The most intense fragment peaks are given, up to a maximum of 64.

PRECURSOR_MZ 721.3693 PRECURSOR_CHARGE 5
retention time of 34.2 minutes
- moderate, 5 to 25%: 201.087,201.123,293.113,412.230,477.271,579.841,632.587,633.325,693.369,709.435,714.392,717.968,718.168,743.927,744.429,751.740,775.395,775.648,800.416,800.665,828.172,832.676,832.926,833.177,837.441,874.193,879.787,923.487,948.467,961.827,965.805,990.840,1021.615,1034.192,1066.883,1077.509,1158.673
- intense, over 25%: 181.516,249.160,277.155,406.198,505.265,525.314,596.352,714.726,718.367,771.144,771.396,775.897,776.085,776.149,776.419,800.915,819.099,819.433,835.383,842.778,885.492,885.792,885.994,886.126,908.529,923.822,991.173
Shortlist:
1) LYEVQSDLEAEGQGAKDPWTQVHLAQLALGHAK - near certain, 99%
Mods: none
Calculated mass: 3601.8165 Da
Precursor mass error: -1.8 ppm
Share of listed intensity explained: 73%
Cleavages seen: 20 of 32
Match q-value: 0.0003
Protein match: Uncharacterized protein (CHLRE_17g740261v5, A0A2K3CRP4)
Position in protein: 201-233
Fragment matches: 412.230 -> y4, 525.314 -> y5 +L, 596.352 -> y6 +A, 709.435 -> y7 +L, 908.529 -> y9 +AQ, 1021.615 -> y10 +L, 1158.673 -> y11 +H, 579.841 -> y11++, 743.927 -> y14++ +TQV, 885.492 -> y16++ +PW, 714.392 -> y20+++, 776.085 -> y22+++ +GQ, 819.099 -> y23+++ +E, 842.778 -> y24+++ +A, 885.792 -> y25+++ +E, 923.487 -> y26+++ +L, 961.827 -> y27+++ +D, 990.840 -> y28+++ +S, 277.155 -> b2 +LY, 406.198 -> b3 +E, 505.265 -> b4 +V, 633.325 -> b5 +Q, 835.383 -> b7 +SD, 948.467 -> b8 +L, 1077.509 -> b9 +E, 201.123 -> y2-NH3, 249.160 -> a2, 477.271 -> a4, 717.968 -> p-NH3^5, 201.087 -> int(EA), 293.113 -> int(YE), 714.726 -> y20+++ iso1, 718.168 -> p-NH3^5 iso1, 718.367 -> p-NH3^5 iso2, 744.429 -> y14++ iso1, 776.419 -> y22+++ iso1, 819.433 -> y23+++ iso1, 885.994 -> y16++ iso1, 886.126 -> y25+++ iso1, 923.822 -> y26+++ iso1, 991.173 -> y28+++ iso1

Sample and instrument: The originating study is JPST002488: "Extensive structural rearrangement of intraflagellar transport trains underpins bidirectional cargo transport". Sample organism: Chlamydomonas reinhardtii. Recorded for this sample: strain: CC-4422 (dhc1b-3, mt+); genotype: dhc1b-3 temperature-sensitive dynein-2 heavy chain mutant; material: cilia; treatment: 34 °C for 10 hours, in situ DSSO cross-linking; medium: Tris-acetate-phosphate (TAP); extract: DSSO cross-linked peptides, size exclusion chromatography fraction; fraction: SEC B2. Proteins were digested with trypsin. MS/MS acquired on Orbitrap Eclipse.